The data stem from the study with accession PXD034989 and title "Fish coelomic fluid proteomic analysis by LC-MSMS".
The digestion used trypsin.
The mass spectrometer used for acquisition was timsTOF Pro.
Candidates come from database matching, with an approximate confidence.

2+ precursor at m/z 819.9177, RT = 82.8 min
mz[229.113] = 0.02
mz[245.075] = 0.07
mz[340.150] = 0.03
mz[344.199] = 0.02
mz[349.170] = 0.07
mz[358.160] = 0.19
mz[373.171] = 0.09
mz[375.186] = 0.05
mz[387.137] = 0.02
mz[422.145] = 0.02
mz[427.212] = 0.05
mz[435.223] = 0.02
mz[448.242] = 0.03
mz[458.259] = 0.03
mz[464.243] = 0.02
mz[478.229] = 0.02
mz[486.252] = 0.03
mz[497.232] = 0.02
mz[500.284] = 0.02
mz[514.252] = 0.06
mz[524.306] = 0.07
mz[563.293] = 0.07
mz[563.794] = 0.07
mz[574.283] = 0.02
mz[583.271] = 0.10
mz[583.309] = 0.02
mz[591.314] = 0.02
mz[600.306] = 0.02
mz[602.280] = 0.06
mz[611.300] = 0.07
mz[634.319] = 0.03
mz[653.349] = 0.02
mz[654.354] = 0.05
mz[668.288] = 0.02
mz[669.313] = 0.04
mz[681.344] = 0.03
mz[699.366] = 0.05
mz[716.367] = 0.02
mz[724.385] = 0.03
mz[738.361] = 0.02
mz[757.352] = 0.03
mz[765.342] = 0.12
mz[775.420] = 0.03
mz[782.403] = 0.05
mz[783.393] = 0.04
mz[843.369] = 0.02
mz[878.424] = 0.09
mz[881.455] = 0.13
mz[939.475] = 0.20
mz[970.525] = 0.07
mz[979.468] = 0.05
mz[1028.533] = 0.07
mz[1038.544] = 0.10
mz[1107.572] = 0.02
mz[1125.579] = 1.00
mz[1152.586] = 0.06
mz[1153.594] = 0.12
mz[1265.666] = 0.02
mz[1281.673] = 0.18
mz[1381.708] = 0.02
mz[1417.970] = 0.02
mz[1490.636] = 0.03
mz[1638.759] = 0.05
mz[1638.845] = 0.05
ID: TGVDINVGSALYVSDK picked at isotope +1 (confidence 0.90)
PTMs: none
Chemical formula: C71H116N18O26
Calculated mass: 1636.8308 Da
Bond coverage: 8 of 15
Neutral mass: 1637.821 Da (M+1 peak)
Residues the ladder does not order: T1-D4, G8-A10, S14-K16
Peak annotations: y3 349.17 | b4 373.17 | int. SALY 435.22 | y4 448.24 | a5 458.26 | b5 486.25 | b6-NH3 583.27 | y5 611.30 | b7 699.37 | y6 724.39 | y9 939.48 | y10 1038.54 | y11 1152.59 | y11 13C 1153.59 | y12 1265.67